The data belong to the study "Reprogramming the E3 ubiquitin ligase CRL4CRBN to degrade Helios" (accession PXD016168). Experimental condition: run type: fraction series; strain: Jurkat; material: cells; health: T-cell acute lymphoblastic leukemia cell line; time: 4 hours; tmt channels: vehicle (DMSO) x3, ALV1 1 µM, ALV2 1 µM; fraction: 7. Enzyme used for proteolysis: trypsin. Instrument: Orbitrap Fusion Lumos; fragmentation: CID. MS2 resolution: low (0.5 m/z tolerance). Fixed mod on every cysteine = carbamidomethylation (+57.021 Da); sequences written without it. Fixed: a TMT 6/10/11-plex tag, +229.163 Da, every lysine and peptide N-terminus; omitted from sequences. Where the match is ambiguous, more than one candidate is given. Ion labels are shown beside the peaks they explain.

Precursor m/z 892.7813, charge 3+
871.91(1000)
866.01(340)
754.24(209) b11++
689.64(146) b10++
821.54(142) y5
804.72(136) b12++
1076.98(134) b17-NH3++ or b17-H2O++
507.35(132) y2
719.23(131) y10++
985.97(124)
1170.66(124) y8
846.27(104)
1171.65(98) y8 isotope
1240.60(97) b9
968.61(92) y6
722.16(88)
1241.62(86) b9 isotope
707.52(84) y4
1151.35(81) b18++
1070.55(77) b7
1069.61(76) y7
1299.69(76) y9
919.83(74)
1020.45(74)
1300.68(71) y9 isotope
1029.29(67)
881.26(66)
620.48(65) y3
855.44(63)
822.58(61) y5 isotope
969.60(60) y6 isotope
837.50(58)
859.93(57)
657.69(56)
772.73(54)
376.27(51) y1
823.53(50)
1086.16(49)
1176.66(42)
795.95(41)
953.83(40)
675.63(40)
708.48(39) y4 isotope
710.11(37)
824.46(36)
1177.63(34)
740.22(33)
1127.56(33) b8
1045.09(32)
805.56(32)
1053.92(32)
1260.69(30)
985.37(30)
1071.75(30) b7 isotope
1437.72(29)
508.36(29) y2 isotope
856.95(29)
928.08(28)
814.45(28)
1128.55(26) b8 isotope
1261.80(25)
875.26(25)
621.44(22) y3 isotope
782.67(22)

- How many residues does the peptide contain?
  It contains 19 residues.

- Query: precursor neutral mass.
  With 1.00728 as the proton mass, (m/z − 1.00728) × 3 = 2675.322 Da.

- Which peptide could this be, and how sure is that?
  FLGM(+15.99)ESCGIHETTFNSIMK (prob. 99%)

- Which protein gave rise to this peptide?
  Actin, cytoplasmic 2 (ACTG1, P63261), residues 266 to 284; number of other genes with the same peptide: 5.

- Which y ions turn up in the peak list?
  y1, y2, y3, y4, y5, y6, y7, y8, y9 and y10.

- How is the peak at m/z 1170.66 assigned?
  For m/z 1170.66, the assignment is y8: the last 8 residues (TTFNSIMK), charge 1+.